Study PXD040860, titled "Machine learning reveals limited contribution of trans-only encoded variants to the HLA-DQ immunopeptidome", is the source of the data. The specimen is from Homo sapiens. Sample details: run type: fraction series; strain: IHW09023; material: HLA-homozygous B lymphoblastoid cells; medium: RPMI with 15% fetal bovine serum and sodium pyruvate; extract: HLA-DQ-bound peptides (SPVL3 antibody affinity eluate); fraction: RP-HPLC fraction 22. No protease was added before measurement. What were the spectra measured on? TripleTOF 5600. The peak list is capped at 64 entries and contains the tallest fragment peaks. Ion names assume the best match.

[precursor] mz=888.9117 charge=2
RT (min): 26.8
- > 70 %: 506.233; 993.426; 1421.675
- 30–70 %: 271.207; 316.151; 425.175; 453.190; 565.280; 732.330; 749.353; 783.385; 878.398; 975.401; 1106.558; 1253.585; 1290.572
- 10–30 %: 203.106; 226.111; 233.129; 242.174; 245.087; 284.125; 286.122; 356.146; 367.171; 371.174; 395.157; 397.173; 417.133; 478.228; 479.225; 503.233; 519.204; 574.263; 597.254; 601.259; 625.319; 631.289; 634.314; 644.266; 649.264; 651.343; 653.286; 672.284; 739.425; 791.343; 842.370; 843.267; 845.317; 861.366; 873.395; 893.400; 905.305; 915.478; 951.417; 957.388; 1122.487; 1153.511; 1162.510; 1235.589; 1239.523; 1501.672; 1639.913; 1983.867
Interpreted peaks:
506.23 y4
634.31 y5 +K
749.35 y6 +D
878.40 y7 +E
993.43 y8 +D
1253.59 y10 +FI
1421.68 y12 +PA
356.15 b3 +EPE
453.19 b4 +P
732.33 y6-NH3
861.37 y7-NH3
975.40 y8-H2O
1235.59 y10-H2O
653.29 b6-H2O
503.23 int(KMDQ)
Shortlist:
1) EPEPAFIDEDKMDQL - near certain, 99%
Precursor error: +9.3 ppm | Matched intensity: 35% | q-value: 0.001 | Organism: Homo sapiens